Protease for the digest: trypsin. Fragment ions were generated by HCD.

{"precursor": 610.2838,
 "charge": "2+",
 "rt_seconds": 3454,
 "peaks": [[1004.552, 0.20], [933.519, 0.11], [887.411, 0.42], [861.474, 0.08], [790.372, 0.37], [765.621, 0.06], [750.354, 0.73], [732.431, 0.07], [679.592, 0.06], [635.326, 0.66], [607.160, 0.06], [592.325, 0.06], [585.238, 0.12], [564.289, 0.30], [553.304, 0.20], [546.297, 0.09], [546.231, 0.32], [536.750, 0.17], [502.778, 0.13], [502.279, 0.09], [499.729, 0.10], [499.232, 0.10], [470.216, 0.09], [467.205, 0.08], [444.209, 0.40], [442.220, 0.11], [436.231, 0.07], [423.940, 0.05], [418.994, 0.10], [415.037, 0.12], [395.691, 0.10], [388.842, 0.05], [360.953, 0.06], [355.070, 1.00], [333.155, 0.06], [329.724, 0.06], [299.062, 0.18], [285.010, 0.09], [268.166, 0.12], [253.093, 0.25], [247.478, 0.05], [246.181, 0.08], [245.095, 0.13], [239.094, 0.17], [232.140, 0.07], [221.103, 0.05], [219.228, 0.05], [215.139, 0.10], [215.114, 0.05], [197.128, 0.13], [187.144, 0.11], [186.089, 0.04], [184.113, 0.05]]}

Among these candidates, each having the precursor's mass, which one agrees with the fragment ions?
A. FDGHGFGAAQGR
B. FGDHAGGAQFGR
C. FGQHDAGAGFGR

C, sequence FGQHDAGAGFGR. Number of matched b and y ions: 3 for A, 4 for B and 11 for C.

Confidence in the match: secure
Fragment matches: int GAG 186.089; y_2-17 215.114; y_2 232.140; b_3 333.155; y_4 436.231; a_4 442.220; y_9^2+ 444.209; b_4 470.216; y_10-18^2+ 499.232; y_10-17^2+ 499.729; y_11^2+ 536.750; y_6 564.289; b_5 585.238; y_7 635.326; y_8 750.354; y_9 887.411